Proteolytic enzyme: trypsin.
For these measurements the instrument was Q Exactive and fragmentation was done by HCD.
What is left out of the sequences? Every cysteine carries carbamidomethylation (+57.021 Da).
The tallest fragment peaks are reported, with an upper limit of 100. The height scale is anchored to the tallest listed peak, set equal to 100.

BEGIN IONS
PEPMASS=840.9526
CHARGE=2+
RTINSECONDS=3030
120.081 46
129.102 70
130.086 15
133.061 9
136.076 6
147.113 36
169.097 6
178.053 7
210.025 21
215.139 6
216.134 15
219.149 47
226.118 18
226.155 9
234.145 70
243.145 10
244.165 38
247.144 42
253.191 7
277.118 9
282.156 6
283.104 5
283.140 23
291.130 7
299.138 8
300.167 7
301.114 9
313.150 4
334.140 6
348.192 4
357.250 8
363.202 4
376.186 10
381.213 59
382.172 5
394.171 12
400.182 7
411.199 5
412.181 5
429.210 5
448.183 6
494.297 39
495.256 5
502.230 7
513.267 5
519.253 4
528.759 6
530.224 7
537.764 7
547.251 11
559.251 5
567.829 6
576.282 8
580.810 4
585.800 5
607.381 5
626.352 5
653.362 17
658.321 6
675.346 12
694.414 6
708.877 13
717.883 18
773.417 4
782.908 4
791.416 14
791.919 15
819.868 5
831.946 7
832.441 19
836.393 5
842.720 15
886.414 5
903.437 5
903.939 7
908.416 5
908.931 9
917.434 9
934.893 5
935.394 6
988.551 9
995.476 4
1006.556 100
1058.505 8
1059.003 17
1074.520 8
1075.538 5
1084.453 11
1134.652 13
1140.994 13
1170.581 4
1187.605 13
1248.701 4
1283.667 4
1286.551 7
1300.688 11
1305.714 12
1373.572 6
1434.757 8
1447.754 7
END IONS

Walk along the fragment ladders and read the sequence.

The neutral mass calculated from the precursor m/z 840.9526 and charge 2+ is 1679.891 Da.

y series, C-terminal residue first, counted from water plus a proton (19.018):
y1 147.113: +128.095 = K
y2 234.145: +87.032 = S
y3 381.213: +147.068 = F
y4 494.297: +113.084 = L/I
y5 607.381: +113.084 = L/I
y6 694.414: +87.033 = S
y ion 1006.556: +312.142 = a gap, not read here
y ion 1134.652: +128.096 = K
y ion 1248.701: +114.049 = N
y ion 1305.714: +57.013 = G
y ion 1434.757: +129.043 = E
The last y ion falls 246.14 short of MH+, which corresponds to tentatively F + V, order unknown

The b series is read from the N-terminus and starts from a proton (1.007):
b2 247.144: +246.137 = tentatively F + V, order unknown
b3 376.186: +129.042 = E
b5 547.251: +171.065 = tentatively G + N, order unknown
b6 675.346: +128.095 = K
b ion 1074.520: +399.174 = a gap, not read here
b ion 1187.605: +113.085 = L/I
b ion 1300.688: +113.083 = L/I
b ion 1447.754: +147.066 = F
Gap from the last b ion to MH+ - H2O: 215.13 = tentatively K + S, order unknown

Combined: {246.137}EGNK{312.142}SLLFSK. These steps give only the mass of each gap. L is written for L/I.

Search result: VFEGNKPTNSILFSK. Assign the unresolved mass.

VF weighs 246.137, for the gap of 246.137.
PTN weighs 312.143, for the gap of 312.142.
Calculated mass 1679.888 Da; observed 1679.891 Da.

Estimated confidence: 0.99
Explained peaks:
mz,ion
147.113,y1
234.145,y2
381.213,y3
494.297,y4
607.381,y5
694.414,y6
1006.556,y9
1134.652,y10
567.829,y10^2+
1248.701,y11
1305.714,y12
653.362,y12^2+
1434.757,y13
717.883,y13^2+
791.416,y14^2+
247.144,b2
376.186,b3
547.251,b5
675.346,b6
1074.520,b10
537.764,b10^2+
1187.605,b11
1300.688,b12
1447.754,b13
129.102,y1-H2O
130.086,y1-NH3
216.134,y2-H2O
363.202,y3-H2O
988.551,y9-H2O
708.877,y13-H2O^2+
782.908,y14-NH3^2+
530.224,b5-NH3
658.321,b6-NH3
528.759,b10-H2O^2+
1170.581,b11-NH3
1283.667,b12-NH3
219.149,a2
348.192,a3
519.253,a5
831.946,p-H2O^2+
832.441,p-NH3^2+
226.155,int. KP
243.145,int. NK
277.118,int. FE
283.104,int. EGN-H2O
300.167,int. GNK
301.114,int. EGN
313.150,int. PTN
334.140,int. FEG
400.182,int. PTNS
429.210,int. EGNK
448.183,int. FEGN
513.267,int. PTNSI
626.352,int. PTNSIL
120.081,imm F
791.919,y14^2+ iso1